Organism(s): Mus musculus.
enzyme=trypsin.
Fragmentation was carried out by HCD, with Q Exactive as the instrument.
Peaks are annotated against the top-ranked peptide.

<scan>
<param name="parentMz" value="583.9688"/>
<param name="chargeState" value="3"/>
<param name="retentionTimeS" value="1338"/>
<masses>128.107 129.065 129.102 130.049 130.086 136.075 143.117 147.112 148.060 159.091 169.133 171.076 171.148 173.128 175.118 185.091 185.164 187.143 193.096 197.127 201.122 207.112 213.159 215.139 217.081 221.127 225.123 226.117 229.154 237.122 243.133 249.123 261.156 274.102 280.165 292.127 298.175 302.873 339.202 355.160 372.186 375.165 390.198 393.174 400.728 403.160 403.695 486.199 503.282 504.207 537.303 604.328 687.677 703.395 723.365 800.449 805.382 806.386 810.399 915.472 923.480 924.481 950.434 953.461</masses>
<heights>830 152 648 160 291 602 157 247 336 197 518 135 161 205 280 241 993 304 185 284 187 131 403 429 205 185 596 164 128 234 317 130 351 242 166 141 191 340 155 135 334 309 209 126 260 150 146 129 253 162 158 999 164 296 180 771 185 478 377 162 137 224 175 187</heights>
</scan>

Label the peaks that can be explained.
y1-H2O at 129.102; y1-NH3 at 130.086; y1 at 147.112; a2 at 185.164; b2 at 213.159; y2 at 261.156; internal ESG at 274.102; internal PVT-H2O at 280.165; internal SGF at 292.127; internal PVT at 298.175; y3-H2O at 372.186; y3 at 390.198; internal SGFT at 393.174; y7++ at 400.728; y4 at 503.282; y5 at 604.328; y6 at 703.395; y7 at 800.449; y15-NH3++ at 810.399; y8 at 915.472; b9 at 950.434

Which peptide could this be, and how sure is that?
LVESGFTTDPVTIENK (99%)

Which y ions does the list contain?
y1, y2, y3, y4, y5, y6, y7 and y8.